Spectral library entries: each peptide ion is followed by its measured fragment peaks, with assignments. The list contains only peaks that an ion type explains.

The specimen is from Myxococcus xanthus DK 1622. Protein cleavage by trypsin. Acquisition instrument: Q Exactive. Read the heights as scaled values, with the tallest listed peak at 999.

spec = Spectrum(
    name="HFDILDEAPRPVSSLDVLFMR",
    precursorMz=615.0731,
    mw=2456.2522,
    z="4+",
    mass=[169.134, 173.129, 175.119, 185.165, 187.108, 197.129, 201.124, 213.161, 215.103, 229.117, 245.076, 257.140, 261.159, 283.661, 285.134, 289.133, 306.160, 328.186, 382.152, 400.162, 436.202, 453.228, 513.245, 549.286, 566.312, 626.331, 665.381, 741.359, 758.916, 773.889, 780.407, 782.895, 870.397, 896.945, 897.449, 941.439, 946.483],
    rel_int=[125, 55, 355, 94, 152, 55, 33, 29, 59, 113, 52, 236, 47, 37, 410, 94, 229, 38, 58, 193, 36, 999, 270, 35, 960, 169, 335, 247, 93, 192, 486, 186, 153, 358, 451, 144, 37],
    assignment=["int PV-CO", "int SL-CO", "y1", "int VL-CO", "int VS", "int PV", "int SL", "int VL", "int DV", "int DI", "int DE", "a2", "int LF", "y4++", "b2", "y2-NH3", "y2", "int LDV", "b3-H2O", "b3", "y3-NH3", "y3", "b4", "y4-NH3", "y4", "b5", "y5", "b6", "y13++", "b14-H2O++", "y6", "b14++", "b7", "b16++", "b16++ isotope", "b8", "b17++"]
)
Assignment confidence: near certain, 99%

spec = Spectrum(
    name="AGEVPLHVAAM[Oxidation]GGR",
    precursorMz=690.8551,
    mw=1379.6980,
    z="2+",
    mass=[101.071, 102.056, 110.072, 129.066, 175.119, 258.108, 348.202, 407.703, 480.773, 512.773, 578.269, 658.856, 1024.527, 1092.549],
    rel_int=[125, 137, 198, 517, 702, 999, 175, 210, 145, 546, 204, 188, 557, 714],
    assignment=["a2", "imm. E", "imm. H", "b2", "y1", "b3", "int PLH", "y8++", "y10-CH4SO++", "y10++", "y6", "precursor-CH4SO++", "y10", "b11"]
)
Assignment confidence: near certain, 99%

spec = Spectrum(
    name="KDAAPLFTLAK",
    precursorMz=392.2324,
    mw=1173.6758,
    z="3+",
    mass=[84.081, 86.097, 120.081, 129.102, 130.086, 147.113, 157.134, 185.129, 187.144, 200.139, 201.123, 215.139, 218.150, 221.128, 231.113, 233.165, 242.132, 249.124, 261.161, 315.167, 331.234, 344.197, 362.208, 368.195, 369.178, 386.203, 432.281, 483.256, 561.340, 579.350, 596.339, 692.437],
    rel_int=[241, 886, 999, 202, 66, 133, 92, 81, 68, 42, 49, 78, 208, 32, 59, 172, 24, 37, 42, 29, 110, 81, 33, 21, 24, 504, 161, 118, 38, 166, 115, 26],
    assignment=["imm. K-NH3", "imm. L/I", "imm. F", "y1-H2O", "y1-NH3", "y1", "int LA-CO", "int LA", "int TL-CO", "y2-H2O", "y2-NH3", "int TL", "y2", "int FT-CO", "int FT-H2O", "int LF-CO", "b5++", "int FT", "int LF", "b3", "y3", "int LFT-H2O", "int LFT", "b4-H2O", "b4-NH3", "b4", "y4", "b5", "y5-H2O", "y5", "b6", "y6"]
)
Assignment confidence: near certain, 99%

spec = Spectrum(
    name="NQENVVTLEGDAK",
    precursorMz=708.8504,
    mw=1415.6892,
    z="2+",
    mass=[101.071, 129.102, 147.113, 197.128, 201.123, 214.119, 215.139, 218.150, 226.082, 243.109, 243.132, 244.091, 258.109, 333.176, 354.141, 355.125, 372.152, 390.199, 469.166, 486.192, 519.241, 568.236, 585.261, 615.293, 632.323, 733.375, 814.428, 832.439, 931.505, 1045.551, 1174.599],
    rel_int=[187, 307, 96, 61, 315, 72, 95, 375, 650, 999, 78, 61, 60, 77, 74, 219, 320, 403, 97, 79, 425, 80, 195, 72, 246, 707, 59, 965, 303, 355, 404],
    assignment=["imm. Q", "y1-H2O", "y1", "int TL-H2O", "y2-NH3", "int NV", "int TL", "y2", "b2-NH3", "b2", "int LE", "int EN", "int QE", "y3", "b3-H2O", "b3-NH3", "b3", "y4", "b4-NH3", "b4", "y5", "b5-NH3", "b5", "y6-NH3", "y6", "y7", "y8-H2O", "y8", "y9", "y10", "y11"]
)
Assignment confidence: near certain, 99%

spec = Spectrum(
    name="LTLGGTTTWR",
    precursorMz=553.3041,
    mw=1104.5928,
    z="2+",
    mass=[86.097, 159.092, 175.119, 187.144, 197.129, 215.139, 310.212, 563.293, 721.364, 778.383, 891.470, 992.511],
    rel_int=[999, 27, 107, 358, 118, 173, 22, 21, 80, 432, 288, 53],
    assignment=["imm. L/I", "imm. W", "y1", "a2", "b2-H2O", "b2", "b3-H2O", "y4", "y6", "y7", "y8", "y9"]
)
Assignment confidence: near certain, 99%